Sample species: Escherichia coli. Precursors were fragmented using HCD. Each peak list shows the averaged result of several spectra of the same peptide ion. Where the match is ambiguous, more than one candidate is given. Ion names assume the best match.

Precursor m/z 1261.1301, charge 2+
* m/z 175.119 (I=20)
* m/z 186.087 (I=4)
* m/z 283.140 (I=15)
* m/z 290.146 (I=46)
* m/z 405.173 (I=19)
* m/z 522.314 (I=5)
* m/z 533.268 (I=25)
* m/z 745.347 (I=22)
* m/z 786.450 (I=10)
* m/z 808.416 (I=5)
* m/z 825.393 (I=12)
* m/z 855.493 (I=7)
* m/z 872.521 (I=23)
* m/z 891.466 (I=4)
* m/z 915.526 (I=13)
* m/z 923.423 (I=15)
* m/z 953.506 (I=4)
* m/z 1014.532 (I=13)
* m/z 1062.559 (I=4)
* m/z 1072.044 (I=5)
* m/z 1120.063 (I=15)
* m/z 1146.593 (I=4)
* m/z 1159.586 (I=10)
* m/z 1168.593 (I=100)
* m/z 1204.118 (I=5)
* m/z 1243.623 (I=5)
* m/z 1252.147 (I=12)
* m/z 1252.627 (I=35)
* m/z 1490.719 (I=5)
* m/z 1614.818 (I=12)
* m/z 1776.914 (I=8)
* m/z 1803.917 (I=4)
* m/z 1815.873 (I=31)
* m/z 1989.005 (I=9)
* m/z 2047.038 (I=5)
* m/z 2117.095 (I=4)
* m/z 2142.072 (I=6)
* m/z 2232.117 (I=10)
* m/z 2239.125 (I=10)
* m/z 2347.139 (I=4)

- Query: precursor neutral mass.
  Mass (neutral) 2520.246 Da, computed as (m/z − 1.00728) × 2.

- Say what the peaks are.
  y1 at 175.119 | b2 at 186.087 | b3 at 283.140 | y2 at 290.146 | y3 at 405.173 | y4 at 533.268 | y6 at 745.347 | b10-NH3 at 1014.532 | y20²⁺ at 1120.063 | y21-H2O²⁺ at 1159.586 | y21²⁺ at 1168.593 | y22²⁺ at 1204.118 | b12-NH3 at 1243.623 | p-NH3²⁺ at 1252.627 | y13 at 1490.719 | b17 at 1776.914 | y16 at 1815.873 | b19 at 1989.005 | b20 at 2117.095 | y19 at 2142.072 | b21 at 2232.117 | y20 at 2239.125 | b22 at 2347.139

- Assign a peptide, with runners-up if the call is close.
  NAPPPTKPVETQTQSTVPDKN[Deamidated]DR
Confidence: high

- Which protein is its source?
  LPS-assembly lipoprotein LptM (lptM, P0ADN6), residues 34 to 56.

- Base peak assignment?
  m/z 1168.593 is y21²⁺: the last 21 residues (PPPTKPVETQTQSTVPDKNDR), charge 2+.

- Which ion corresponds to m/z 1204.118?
  What appears at m/z 1204.118 is y22²⁺, namely the last 22 residues (APPPTKPVETQTQSTVPDKNDR), charge 2+.

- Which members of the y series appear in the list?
  y1, y2, y3, y4, y6, y13, y16, y19, y20, y21 and y22.